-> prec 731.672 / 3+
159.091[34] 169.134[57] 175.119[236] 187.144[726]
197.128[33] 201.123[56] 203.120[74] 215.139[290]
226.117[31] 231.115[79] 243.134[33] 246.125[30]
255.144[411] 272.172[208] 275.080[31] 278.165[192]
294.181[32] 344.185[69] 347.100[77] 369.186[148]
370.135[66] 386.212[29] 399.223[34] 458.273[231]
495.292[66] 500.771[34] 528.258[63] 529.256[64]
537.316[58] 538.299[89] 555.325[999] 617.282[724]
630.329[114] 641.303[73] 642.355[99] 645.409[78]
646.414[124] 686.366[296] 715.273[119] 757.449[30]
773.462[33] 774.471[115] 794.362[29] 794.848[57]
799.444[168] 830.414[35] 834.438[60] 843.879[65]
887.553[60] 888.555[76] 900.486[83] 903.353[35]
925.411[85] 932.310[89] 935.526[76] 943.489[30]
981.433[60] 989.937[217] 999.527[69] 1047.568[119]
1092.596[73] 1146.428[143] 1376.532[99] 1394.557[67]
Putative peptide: TLEYVC(+57.02)DQDFTLMPPVSR + a sodium ion in place of a proton (+21.982 Da) (site open), fairly high
Protein: C3/C5 convertase (DPMN_149684, A0A9D4J5J2)
Location: 45-62
Organism: Dreissena polymorpha
Neutral mass: 2191.994 Da
Fragment assignments:
- y5, 555.325
- a2, 187.144
- y15^3, 617.282
- y6, 686.366
- b2, 215.139
- y1, 175.119
- y4, 458.273
- y16^2, 989.937
- y5^2, 278.165
- y7, 799.444
- b9, 1146.428
- y9, 1047.568
- b11-H2O, 1376.532
- y5-NH3, 538.299
- y15^2, 925.411
- y8, 900.486
- b3, 344.185
- b11, 1394.557
- y14^2, 843.879
- y16-NH3^2, 981.433
- y5-H2O, 537.316
- b7, 903.353
- b2-H2O, 197.128
- internal LE, 243.134
- internal PPV, 294.181

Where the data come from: The sample was prepared from Dreissena polymorpha. Proteins were subjected to digestion with trypsin. MS/MS acquired on Q Exactive HF.